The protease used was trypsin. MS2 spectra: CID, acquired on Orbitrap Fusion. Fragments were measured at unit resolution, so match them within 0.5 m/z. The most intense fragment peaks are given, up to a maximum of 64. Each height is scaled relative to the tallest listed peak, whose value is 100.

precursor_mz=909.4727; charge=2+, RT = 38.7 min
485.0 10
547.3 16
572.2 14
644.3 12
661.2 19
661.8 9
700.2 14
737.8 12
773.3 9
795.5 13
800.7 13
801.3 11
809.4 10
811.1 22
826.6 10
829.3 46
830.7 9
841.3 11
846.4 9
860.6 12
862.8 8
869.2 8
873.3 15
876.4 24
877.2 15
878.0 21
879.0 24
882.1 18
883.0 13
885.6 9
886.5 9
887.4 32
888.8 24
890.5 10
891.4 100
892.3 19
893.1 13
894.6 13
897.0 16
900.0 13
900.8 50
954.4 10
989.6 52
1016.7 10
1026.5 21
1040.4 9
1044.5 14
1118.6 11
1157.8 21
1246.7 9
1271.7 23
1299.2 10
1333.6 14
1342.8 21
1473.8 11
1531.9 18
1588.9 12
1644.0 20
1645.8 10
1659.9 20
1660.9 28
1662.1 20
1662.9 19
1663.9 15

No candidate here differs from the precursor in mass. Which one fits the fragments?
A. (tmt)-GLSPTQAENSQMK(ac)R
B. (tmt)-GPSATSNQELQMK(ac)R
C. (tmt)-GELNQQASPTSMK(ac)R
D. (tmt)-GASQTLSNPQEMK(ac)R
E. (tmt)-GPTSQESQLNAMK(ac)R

E, that is, (tmt)-GPTSQESQLNAMK(ac)R. b and y ions matched: 4 for A, 5 for B, 4 for C, 5 for D and 17 for E.

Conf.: 0.99
What each peak is: 547.3 (y4), 572.2 (b4), 644.3 (y5-NH3), 829.3 (b6), 885.6 (y7-NH3), 900.8 (prec-H2O++), 989.6 (y8), 1026.5 (b8-H2O), 1044.5 (b8), 1118.6 (y9), 1157.8 (b9), 1246.7 (y10), 1271.7 (b10), 1333.6 (y11), 1342.8 (b11), 1473.8 (b12), 1531.9 (y13), 1644.0 (b13)